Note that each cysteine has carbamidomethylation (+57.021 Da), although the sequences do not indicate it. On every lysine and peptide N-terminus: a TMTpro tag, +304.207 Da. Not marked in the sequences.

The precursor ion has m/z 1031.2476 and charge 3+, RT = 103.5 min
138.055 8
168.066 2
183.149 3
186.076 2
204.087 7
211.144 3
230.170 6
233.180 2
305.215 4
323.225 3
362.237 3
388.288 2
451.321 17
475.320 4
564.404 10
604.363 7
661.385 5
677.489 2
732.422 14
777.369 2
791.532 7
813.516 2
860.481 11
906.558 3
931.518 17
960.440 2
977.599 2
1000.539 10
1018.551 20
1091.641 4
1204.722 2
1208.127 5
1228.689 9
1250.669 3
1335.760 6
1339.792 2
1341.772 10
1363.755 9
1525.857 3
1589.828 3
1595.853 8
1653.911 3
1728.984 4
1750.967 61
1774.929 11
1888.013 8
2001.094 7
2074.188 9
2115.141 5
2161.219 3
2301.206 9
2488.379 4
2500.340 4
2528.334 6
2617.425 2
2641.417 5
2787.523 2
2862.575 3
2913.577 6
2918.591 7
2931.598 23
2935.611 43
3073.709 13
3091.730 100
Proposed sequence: GIEGAQASPLIPGAGEIINADNIIK + a sodium ion in place of a proton (+21.982 Da) (site open)
Certainty: strong, 90%
From protein: ATP-binding cassette sub-family D member 3 (Abcd3, P16970)
Position in protein: 417-441
Protein's organism: Rattus norvegicus
Ion assignments:
138.055 8 ?
168.066 2 ?
183.149 3 PL-CO internal
186.076 2 ?
204.087 7 ?
211.144 3 PL internal
230.170 6 ?
233.180 2 ?
305.215 4 cleaved tag
323.225 3 ?
362.237 3 b_1
388.288 2 ?
451.321 17 y_1
475.320 4 b_2
564.404 10 y_2
604.363 7 b_3
661.385 5 b_4
677.489 2 y_3
732.422 14 b_5
777.369 2 ?
791.532 7 y_4
813.516 2 ?
860.481 11 b_6
906.558 3 y_5
931.518 17 b_7
960.440 2 ?
977.599 2 y_6
1000.539 10 b_8-H2O
1018.551 20 b_8
1091.641 4 y_7
1204.722 2 y_8
1208.127 5 ?
1228.689 9 b_10
1250.669 3 ?
1335.760 6 ?
1339.792 2 ?
1341.772 10 b_11
1363.755 9 ?
1525.857 3 y_11
1589.828 3 ?
1595.853 8 ?
1653.911 3 y_13
1728.984 4 ?
1750.967 61 y_14
1774.929 11 b_16
1888.013 8 b_17
2001.094 7 b_18
2074.188 9 y_17
2115.141 5 b_19
2161.219 3 y_18
2301.206 9 b_21
2488.379 4 y_22
2500.340 4 a_23
2528.334 6 b_23
2617.425 2 y_23
2641.417 5 b_24
2787.523 2 ?
2862.575 3 ?
2913.577 6 ?
2918.591 7 ?
2931.598 23 ?
2935.611 43 ?
3073.709 13 ?
3091.730 100 p

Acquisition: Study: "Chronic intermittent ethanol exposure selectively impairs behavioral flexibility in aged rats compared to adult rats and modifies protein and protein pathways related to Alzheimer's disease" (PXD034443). The biological source of the sample is Rattus norvegicus. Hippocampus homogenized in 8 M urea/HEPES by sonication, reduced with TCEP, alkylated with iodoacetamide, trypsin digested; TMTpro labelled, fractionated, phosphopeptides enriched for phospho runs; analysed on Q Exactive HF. The sample: material: hippocampus; time: young adult (8 weeks old at start); tmt mix: ethanol gavage and water gavage rats; fraction: 2. The digestion used trypsin. Instrument: Q Exactive HF.